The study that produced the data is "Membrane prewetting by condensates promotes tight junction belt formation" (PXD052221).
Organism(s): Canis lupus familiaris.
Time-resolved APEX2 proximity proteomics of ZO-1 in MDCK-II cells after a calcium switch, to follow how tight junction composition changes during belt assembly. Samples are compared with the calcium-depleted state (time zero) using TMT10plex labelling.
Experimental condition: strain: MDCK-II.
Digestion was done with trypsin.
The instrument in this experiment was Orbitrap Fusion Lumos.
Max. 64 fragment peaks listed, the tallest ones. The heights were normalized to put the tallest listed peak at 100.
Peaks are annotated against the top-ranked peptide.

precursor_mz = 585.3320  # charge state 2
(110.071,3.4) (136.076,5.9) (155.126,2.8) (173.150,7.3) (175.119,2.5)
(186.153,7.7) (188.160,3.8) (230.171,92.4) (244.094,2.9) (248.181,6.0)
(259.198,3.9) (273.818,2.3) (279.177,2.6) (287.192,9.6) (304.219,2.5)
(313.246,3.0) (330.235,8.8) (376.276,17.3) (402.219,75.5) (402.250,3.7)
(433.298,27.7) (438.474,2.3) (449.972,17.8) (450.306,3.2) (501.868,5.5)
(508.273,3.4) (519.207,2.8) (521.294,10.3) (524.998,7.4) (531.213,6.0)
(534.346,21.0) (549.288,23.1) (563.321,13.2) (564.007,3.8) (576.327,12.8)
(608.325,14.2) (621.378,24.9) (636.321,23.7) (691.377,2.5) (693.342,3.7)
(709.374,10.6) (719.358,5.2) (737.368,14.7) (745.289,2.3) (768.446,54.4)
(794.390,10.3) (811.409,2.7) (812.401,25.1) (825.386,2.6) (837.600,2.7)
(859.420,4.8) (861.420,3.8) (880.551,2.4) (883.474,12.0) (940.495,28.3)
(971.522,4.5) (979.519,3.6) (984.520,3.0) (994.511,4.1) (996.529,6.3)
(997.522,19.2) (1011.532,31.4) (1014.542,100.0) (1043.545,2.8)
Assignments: y1 +K[TMT6plex] at 376.28, y2 +G at 433.30, y3 +T at 534.35, y4 +S at 621.38, y5 +F at 768.45, y6 +D at 883.47, b1 +[TMT6plex]-G at 287.19, b2 +D at 402.22, b3 +F at 549.29, b4 +S at 636.32, b5 +T at 737.37, b6 +G at 794.39, b5-H2O at 719.36, a1 at 259.20, a3 at 521.29, a4 at 608.33, a5 at 709.37, prec-H2O^2 at 576.33, tag ion at 230.17
Match: [TMT6plex]-GDFSTGK[TMT6plex]
Reliability: secure
Formula: C46[13C]8H86N10[15N]2O16 | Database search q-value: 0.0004 | Observed mass: 1168.649 Da | Stretches of unproven order: none